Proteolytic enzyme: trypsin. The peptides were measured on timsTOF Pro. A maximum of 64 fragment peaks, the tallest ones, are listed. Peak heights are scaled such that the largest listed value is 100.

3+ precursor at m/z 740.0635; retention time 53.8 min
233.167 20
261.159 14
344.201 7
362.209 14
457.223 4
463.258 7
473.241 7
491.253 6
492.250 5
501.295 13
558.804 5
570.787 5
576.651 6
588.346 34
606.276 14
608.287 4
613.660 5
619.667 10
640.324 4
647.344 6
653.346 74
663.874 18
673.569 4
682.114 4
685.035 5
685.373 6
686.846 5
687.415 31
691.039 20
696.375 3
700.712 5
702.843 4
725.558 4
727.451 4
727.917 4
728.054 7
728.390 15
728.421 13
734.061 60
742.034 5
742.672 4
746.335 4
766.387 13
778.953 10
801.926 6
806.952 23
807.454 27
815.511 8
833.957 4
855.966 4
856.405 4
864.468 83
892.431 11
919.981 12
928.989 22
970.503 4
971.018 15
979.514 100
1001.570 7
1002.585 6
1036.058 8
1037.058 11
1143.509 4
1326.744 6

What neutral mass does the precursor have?
Multiplying (m/z − 1.00728) by 3 gives a neutral mass of 2217.169 Da.

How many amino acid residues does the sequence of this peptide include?
It contains 20 residues.

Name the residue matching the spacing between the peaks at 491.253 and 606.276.
The gap equals 115.023 and corresponds to asparagine (N) with deamidation, which has a residue mass of 115.027.

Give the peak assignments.
a2: 233.17
b2: 261.16
b3-H2O: 344.20
b3: 362.21
a4: 463.26
b4-H2O: 473.24
b4: 491.25
y9^2: 501.30
y10^2: 558.80
y5: 588.35
b5: 606.28
y17^3: 619.67
y18^3: 653.35
y12^2: 663.87
y6: 687.42
y19^3: 691.04
y13^2: 727.92
precursor-H2O^3: 734.06
b7-H2O: 746.34
b14^2: 766.39
y15^2: 806.95
y15^2 isotope: 807.45
y7: 815.51
y16^2: 864.47
b8: 892.43
y17-H2O^2: 919.98
y17^2: 928.99
y18-H2O^2: 970.50
y18^2: 979.51
y9: 1001.57
y19^2: 1036.06
y12: 1326.74

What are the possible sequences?
FLTEN[+0.9840]GTKPLDADKVNSIVR (almost certain, 99%)